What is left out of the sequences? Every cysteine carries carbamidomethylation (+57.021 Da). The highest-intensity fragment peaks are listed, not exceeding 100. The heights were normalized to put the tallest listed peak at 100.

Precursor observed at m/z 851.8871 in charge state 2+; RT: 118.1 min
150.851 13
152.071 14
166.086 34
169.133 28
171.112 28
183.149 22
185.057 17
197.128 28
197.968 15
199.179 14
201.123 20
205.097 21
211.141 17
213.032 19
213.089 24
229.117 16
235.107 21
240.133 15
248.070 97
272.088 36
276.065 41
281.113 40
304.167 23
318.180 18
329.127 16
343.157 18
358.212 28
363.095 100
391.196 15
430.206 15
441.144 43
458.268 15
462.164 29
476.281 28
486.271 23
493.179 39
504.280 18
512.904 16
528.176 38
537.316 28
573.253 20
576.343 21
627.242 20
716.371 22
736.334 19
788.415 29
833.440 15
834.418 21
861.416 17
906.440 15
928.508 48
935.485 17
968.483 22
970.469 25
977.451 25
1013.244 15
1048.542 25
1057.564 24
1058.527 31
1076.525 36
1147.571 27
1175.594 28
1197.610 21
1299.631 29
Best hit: GILGYTEDQVVSCDF
Confidence in the match: very strong
Other possibilities: none
PTMs: only the fixed ones | Theoretical neutral mass: 1701.7556 Da | Precursor mass error: +2.4 ppm | Matched intensity: 28% | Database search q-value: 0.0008 | Cleavage: one end was not made by the enzyme | Order not shown by the fragments: G1-I2, L3-Y5, T6-Q9
Peak assignments: {"y1": 166.086, "b2": 171.112, "y2": 281.113, "SCD internal": 363.095, "y3": 441.144, "VSCD internal": 462.164, "b5-H2O": 486.271, "b5": 504.280, "y4": 528.176, "y5": 627.242, "b9": 977.451, "b10": 1076.525, "b11": 1175.594}

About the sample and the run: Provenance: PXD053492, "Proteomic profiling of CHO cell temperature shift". Species of origin: Cricetulus griseus. Experimental condition: strain: CHO-K1 (monoclonal antibody producing); material: cells; medium: SFM-II; treatment: temperature shift to 31 °C. The protease used was trypsin. Which instrument and fragmentation? Orbitrap Eclipse and HCD.